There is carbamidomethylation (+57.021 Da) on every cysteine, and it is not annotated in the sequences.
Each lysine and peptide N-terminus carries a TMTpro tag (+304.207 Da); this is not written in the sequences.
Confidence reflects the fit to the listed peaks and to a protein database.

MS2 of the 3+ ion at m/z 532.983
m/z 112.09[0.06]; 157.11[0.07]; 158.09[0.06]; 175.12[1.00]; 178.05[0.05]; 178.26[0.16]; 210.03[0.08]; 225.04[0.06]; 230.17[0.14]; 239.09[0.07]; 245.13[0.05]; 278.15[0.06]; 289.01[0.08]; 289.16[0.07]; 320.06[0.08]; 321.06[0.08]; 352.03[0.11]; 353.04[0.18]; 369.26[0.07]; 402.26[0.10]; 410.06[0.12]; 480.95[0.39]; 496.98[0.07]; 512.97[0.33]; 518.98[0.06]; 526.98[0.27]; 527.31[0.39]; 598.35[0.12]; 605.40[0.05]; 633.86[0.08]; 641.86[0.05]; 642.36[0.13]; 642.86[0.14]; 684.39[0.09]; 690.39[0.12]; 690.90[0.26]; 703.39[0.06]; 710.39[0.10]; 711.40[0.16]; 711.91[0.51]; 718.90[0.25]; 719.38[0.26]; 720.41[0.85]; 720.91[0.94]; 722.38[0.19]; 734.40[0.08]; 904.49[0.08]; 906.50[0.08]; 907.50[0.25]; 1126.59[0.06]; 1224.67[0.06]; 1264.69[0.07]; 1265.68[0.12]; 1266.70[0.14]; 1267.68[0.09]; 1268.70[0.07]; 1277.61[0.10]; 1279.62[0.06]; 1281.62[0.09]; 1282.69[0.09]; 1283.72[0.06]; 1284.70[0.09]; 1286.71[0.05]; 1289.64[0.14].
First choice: KAEEEARR (0.90)
PTMs: only the fixed ones; Chemical formula: C55[13C]14H119N17[15N]4O21; Calculated mass: 1595.9240 Da; Bonds covered: 4 of 7; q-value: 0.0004; From protein: Nexilin (Nexn, Q7TPW1); Neutral mass: 1595.927 Da; Stretches of unproven order: A2-E5
Ions assigned:
imm R-NH3	112.09
y1-H2O	157.11
y1-NH3	158.09
y1	175.12
b1 2+	369.26
y3	402.26
p-H2O 3+	526.98
p-NH3 3+	527.31
b5 2+	598.35
b6 2+	633.86
b7-NH3 2+	703.39
b7 2+	711.91
b6	1266.70

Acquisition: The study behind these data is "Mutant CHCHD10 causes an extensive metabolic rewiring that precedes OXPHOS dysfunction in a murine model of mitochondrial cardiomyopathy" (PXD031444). organism=Mus musculus. Conditions of this sample: material: heart. Protease: trypsin. Precursors were fragmented using HCD; instrument: Orbitrap Fusion Lumos.